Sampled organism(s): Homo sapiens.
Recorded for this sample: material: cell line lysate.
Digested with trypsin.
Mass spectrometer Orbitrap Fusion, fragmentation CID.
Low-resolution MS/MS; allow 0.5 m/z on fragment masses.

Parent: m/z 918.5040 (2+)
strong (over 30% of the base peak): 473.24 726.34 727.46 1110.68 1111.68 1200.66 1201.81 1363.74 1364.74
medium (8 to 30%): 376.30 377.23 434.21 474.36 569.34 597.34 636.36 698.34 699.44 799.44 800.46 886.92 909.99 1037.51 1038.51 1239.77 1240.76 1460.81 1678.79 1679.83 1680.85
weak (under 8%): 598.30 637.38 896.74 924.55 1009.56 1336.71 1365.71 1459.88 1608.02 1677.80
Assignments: 376.30 y1 +K(+229.16), 473.24 y2 +P, 636.36 y3 +Y, 799.44 y4 +Y, 1110.68 y7 +PTI, 1239.77 y8 +E, 1459.88 y10 +GY, 377.23 b1 +(+229.16)-F, 434.21 b2 +G, 597.34 b3 +Y, 726.34 b4 +E, 924.55 b6 +PT, 1037.51 b7 +I, 1200.66 b8 +Y, 1363.74 b9 +Y, 1460.81 b10 +P, 569.34 a3, 698.34 a4, 1009.56 a7, 474.36 y2 isotope, 598.30 b3 isotope, 637.38 y3 isotope, 727.46 b4 isotope, 800.46 y4 isotope, 1240.76 y8 isotope
Likeliest peptide: (+229.16)-FGYEPTIYYPK(+229.16) 99%
Modifications: a TMT 6/10/11-plex tag on the N-terminus and a TMT 6/10/11-plex tag on K11
Chemical formula: C85[13C]8H132N14[15N]2O22
Calculated monoisotopic mass: 1834.9911 Da
Mass error: +1.3 ppm
Intensity explained: 69%
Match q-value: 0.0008
Protein: NAD(P)H-hydrate epimerase (NAXE, Q8NCW5)
Species: Homo sapiens
Measured neutral mass: 1834.993 Da
Peptide ends: one end was not made by the enzyme
Order not fixed by the main ion series: P5-T6